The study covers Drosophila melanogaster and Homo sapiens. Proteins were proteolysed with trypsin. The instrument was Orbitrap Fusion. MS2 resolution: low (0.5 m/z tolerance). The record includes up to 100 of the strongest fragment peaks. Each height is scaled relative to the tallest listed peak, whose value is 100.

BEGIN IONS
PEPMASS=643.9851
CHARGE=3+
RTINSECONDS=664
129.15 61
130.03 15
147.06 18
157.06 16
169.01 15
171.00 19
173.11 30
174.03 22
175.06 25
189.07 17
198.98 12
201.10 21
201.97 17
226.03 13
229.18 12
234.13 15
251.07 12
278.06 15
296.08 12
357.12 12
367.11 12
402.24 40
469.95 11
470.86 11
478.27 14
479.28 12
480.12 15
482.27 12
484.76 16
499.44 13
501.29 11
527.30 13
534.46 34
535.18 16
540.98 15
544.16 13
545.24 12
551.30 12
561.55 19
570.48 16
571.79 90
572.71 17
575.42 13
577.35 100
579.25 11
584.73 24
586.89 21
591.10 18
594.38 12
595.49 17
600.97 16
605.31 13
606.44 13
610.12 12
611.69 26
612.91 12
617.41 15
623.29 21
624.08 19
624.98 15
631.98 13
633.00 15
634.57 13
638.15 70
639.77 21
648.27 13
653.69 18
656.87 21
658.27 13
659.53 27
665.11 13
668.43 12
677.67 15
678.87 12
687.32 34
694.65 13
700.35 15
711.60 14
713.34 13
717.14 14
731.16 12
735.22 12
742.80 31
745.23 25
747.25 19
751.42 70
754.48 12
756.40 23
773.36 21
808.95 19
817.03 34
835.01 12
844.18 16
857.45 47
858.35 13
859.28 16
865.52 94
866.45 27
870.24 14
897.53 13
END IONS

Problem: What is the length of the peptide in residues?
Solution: A total of 19 residues.

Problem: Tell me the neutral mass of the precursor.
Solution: It is 1928.933 Da, since (m/z − 1.00728) × 3 gives that value.

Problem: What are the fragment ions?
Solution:
y1-H2O 129.15
y1 147.06
a2 189.07
y2 234.13
y4 402.24
y12++ 591.10
parent-H2O+++ 638.15
y13++ 659.53
y14++ 717.14
y15++ 773.36
y16++ 808.95
y17++ 857.45

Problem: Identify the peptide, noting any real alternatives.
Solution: {"ESPALDHHAGAVTNQPASK": "99%"}

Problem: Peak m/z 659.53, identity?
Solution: The peak at m/z 659.53 is y13++: the last 13 residues (HHAGAVTNQPASK), charge 2+.